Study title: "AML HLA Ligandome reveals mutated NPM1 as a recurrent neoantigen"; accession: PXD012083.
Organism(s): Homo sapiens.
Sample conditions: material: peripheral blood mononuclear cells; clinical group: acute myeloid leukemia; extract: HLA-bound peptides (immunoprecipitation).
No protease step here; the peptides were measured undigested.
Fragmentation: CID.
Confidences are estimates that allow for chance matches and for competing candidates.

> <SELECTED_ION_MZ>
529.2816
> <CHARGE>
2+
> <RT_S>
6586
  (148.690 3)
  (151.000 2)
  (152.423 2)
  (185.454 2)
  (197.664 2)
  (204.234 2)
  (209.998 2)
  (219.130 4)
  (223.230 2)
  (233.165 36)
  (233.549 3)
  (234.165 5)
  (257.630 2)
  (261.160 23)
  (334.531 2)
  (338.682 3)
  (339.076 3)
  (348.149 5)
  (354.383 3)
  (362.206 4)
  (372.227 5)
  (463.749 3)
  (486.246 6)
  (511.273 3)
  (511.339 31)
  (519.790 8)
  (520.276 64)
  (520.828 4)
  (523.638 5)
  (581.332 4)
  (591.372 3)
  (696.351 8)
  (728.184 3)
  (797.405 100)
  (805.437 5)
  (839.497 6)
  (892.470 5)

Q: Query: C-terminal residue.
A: The residue is phenylalanine (F).

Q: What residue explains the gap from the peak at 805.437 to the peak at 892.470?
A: The residue matching the gap of 87.033 is serine (S), residue mass 87.032.

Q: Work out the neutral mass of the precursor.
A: From (m/z − 1.00728) × 2 we get 1056.549 Da.

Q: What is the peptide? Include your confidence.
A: FITDKISSF [confident, 99%]

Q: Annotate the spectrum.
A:
y_7 797.405
p-H2O 2+ 520.276
a_2 233.165
b_2 261.160
y_6 696.351
b_7 805.437
b_8 892.470
y_5 581.332
b_3 362.206